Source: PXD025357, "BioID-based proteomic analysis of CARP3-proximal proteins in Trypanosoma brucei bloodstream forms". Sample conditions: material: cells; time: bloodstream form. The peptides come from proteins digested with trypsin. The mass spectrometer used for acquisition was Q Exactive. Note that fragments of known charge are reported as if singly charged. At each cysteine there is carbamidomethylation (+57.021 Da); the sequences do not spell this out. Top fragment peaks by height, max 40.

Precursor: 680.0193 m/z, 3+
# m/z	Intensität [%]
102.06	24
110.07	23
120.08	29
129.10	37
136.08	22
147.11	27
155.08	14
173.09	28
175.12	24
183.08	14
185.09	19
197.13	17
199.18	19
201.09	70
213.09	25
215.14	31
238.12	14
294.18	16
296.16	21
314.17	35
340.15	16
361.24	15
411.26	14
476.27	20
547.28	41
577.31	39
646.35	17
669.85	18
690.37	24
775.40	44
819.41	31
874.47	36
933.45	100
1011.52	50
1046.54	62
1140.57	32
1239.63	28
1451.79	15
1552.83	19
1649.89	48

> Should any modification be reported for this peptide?
No reportable modification.

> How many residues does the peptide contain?
Number of residues: 19.

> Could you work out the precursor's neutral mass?
2037.036 Da, from (m/z − 1.00728) × 3.

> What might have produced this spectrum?
1. ETASPTIVVEHVEVPSTSR - 0.99

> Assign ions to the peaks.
{"a1": 102.06, "imm. H": 110.07, "y1": 175.12, "b2-H2O": 213.09, "internal-PTIV": 411.26, "y5": 547.28, "y6": 646.35, "y12(2+)": 669.85, "y7": 775.40, "y8": 874.47, "y9": 1011.52, "y10": 1140.57, "y11": 1239.63, "y13": 1451.79, "y14": 1552.83, "y15": 1649.89}

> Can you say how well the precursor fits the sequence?
The calculated m/z comes out at 680.0199, for an error of -0.9 ppm.

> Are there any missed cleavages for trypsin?
No, none.